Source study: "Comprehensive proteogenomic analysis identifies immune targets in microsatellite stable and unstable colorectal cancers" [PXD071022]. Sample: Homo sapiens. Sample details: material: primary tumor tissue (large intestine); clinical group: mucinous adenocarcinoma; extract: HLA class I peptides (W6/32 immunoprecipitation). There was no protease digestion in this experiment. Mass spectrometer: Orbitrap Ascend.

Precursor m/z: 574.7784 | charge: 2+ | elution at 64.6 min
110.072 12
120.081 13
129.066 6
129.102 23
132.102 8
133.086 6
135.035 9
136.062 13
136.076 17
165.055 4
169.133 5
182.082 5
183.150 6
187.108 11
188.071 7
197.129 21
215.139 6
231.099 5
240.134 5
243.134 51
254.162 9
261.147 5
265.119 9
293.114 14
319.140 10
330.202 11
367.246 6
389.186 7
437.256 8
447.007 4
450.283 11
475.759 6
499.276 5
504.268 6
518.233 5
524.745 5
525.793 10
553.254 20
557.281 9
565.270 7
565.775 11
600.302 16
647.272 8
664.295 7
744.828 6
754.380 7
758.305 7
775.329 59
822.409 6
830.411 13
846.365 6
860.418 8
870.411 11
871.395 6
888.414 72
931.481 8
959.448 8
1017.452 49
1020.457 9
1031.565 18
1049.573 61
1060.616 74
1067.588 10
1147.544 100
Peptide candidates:
1) KEMEEQIEI (99%)
Modifications: none
Molecular formula: C48H81N11O19S
Mass error: -0.7 ppm
Explained intensity: 33%
Backbone bonds with an ion: 7 of 8
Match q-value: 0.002
Organism: Homo sapiens
Fragment matches:
132.10 → y1
240.13 → b2-H2O
243.13 → y2-H2O
261.15 → y2
389.19 → b3
518.23 → b4
565.78 → prec-H2O++
647.27 → b5
758.31 → b6-NH3
775.33 → b6
860.42 → a7
870.41 → b7-H2O
871.40 → b7-NH3
888.41 → b7
1017.45 → b8
1020.46 → y8